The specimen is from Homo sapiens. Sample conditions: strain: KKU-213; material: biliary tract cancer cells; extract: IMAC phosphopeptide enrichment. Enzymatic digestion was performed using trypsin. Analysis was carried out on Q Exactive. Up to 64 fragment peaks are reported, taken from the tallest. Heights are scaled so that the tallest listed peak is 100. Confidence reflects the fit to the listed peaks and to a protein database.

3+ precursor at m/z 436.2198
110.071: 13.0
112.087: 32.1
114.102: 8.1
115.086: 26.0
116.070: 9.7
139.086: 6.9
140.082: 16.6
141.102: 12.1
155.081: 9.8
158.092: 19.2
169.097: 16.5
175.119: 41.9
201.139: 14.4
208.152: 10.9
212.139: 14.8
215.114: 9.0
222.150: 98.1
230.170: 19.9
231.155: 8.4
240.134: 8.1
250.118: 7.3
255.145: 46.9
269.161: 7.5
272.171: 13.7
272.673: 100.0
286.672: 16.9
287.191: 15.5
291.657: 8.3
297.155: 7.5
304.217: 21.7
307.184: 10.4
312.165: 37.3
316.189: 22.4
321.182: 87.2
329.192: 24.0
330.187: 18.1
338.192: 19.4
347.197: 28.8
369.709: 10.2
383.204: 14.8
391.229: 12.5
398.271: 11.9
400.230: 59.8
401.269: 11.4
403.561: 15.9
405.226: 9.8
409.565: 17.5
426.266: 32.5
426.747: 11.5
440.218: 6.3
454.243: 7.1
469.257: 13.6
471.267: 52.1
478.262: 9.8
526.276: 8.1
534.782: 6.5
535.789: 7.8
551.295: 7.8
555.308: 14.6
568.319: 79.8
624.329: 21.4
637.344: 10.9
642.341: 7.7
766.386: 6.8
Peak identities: y1 +R (175.12) | y2 +P (272.17) | y3 +G (329.19) | y4 +A (400.23) | y5 +A (471.27) | y6 +P (568.32) | b1 +(tmt)-G (287.19) | b2++ +R (222.15) | b3++ +E (286.67) | y1-NH3 (158.09) | y2-NH3 (255.15) | y3-NH3 (312.17) | y4-NH3 (383.20) | y5-NH3 (454.24) | y6-NH3 (551.30) | y7-H3PO4 (637.34) | y8-H3PO4 (766.39) | b2-NH3 (426.27) | b3-NH3 (555.31) | b4-H3PO4++ (321.18) | b5-H3PO4++ (369.71) | b6-H3PO4++ (405.23) | b8-H3PO4++ (469.26) | precursor-H3PO4+++ (403.56) | internal PA-CO (141.10) | internal GP (155.08) | internal PA (169.10) | internal PAA (240.13) | internal PAAG (297.16) | R-NH3 immonium (112.09) | cleaved tag (230.17)
First choice: (tmt)-GRES(ph)PAAGPR [99%]
Chemical formula: C48[13C]4H89N17[15N]O19P
Backbone bonds with an ion: 9 of 9
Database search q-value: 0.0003
Measured neutral mass: 1305.638 Da
Stretches of unproven order: none